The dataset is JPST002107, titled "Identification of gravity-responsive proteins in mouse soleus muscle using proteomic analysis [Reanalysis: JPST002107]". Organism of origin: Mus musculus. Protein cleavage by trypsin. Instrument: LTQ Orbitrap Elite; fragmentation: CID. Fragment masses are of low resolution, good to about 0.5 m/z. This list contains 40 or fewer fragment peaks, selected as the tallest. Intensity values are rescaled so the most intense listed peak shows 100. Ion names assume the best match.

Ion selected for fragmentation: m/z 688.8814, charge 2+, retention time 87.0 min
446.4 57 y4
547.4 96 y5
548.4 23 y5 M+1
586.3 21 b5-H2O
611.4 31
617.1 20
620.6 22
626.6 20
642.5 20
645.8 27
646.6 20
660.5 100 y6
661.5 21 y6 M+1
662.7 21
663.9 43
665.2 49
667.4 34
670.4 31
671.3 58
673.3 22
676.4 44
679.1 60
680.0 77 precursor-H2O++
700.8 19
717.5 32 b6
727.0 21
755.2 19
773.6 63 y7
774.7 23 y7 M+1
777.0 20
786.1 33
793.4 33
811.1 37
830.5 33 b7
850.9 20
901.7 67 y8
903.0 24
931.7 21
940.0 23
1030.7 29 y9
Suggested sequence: VGW(+3.99)EQLLTSIAR
How sure: 85%
Formula: C61H101N17O19; Theoretical neutral mass: 1375.7460 Da; Intensity explained: 45%; Bond coverage: 6 of 11; Taxon: Mus musculus; Residues whose order the peaks leave open: V1-W3, S9-R12